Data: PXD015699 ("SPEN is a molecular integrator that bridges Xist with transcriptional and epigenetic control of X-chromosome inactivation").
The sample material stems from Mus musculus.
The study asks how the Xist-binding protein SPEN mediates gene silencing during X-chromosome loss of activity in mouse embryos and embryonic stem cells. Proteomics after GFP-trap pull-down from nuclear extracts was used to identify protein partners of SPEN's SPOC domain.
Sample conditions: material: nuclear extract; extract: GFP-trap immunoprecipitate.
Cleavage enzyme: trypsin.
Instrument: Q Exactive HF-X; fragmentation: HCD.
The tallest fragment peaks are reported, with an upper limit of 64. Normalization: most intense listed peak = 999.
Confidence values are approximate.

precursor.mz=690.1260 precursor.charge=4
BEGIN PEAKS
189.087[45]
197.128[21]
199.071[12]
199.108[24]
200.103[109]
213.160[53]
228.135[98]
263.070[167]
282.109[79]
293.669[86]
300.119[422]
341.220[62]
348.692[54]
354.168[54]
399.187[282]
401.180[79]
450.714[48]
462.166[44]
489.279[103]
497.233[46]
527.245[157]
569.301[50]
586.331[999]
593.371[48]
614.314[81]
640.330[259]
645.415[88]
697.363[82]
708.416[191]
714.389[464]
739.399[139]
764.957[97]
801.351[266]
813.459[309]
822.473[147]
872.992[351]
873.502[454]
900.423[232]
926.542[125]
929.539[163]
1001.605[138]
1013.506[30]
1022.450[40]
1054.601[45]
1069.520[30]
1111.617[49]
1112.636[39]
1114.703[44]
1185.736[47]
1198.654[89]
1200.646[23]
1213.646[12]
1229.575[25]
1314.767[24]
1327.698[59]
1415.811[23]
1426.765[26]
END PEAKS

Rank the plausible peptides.
* TAHSFEQVLTDITEAIKLDSGVVKR	99%

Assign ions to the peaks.
ion	m/z
y(6)	645.415
y(8)	873.502
y(9)	1001.605
y(10)	1114.703
y(11)	1185.736
y(11)^2	593.371
y(12)	1314.767
y(13)	1415.811
y(13)^2	708.416
y(14)^2	764.957
y(15)^2	822.473
y(16)^2	872.992
y(17)^2	929.539
b(7)	801.351
b(7)^2	401.180
b(8)	900.423
b(8)^2	450.714
b(9)	1013.506
b(11)	1229.575
y(15)-H2O^2	813.459
int. QVL	341.220